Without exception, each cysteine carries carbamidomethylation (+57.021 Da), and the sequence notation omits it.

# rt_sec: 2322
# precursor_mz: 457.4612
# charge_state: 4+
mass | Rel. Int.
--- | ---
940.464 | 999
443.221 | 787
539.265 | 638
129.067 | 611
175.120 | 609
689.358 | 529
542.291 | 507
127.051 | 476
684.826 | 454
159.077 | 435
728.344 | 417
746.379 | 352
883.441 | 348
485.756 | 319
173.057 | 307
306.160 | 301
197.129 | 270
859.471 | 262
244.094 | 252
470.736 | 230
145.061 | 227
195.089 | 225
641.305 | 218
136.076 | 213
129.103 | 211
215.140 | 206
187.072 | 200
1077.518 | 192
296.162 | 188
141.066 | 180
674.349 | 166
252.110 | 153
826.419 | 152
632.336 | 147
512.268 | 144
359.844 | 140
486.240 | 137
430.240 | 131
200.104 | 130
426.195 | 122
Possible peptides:
1. GAGDASSGFHGGHFVHMR | 0.99
PTMs: none
Chemical formula: C78H111N27O23S
Share of listed intensity explained: 77%
Backbone bonds with an ion: 13 of 17
From protein: Heterogeneous nuclear ribonucleoprotein H3 (HNRNPH3, P31942)
Location: 183-200
Taxon: Homo sapiens
Observed mass: 1825.816 Da
Peak identities: internal SG-H2O at 127.05, b2 at 129.07, internal AS-H2O at 141.07, internal SG at 145.06, internal AS at 159.08, internal GD at 173.06, y1 at 175.12, internal DA at 187.07, internal HG at 195.09, internal AGD at 244.09, internal HGG at 252.11, y2 at 306.16, y9³⁺ at 359.84, y3-NH3 at 426.20, y3 at 443.22, y8²⁺ at 470.74, y9²⁺ at 539.27, y4 at 542.29, y11²⁺ at 641.31, y12²⁺ at 684.83, y5 at 689.36, y13²⁺ at 728.34, y6 at 826.42, y7 at 883.44, y8 at 940.46, y9 at 1077.52

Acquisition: This sample is of Homo sapiens origin. Sample details: material: colon mucosa biopsy (sigmoid); clinical group: healthy control; method: nanoLC C18, Q Exactive Plus, positive DDA, label-free. Fragmentation used: HCD.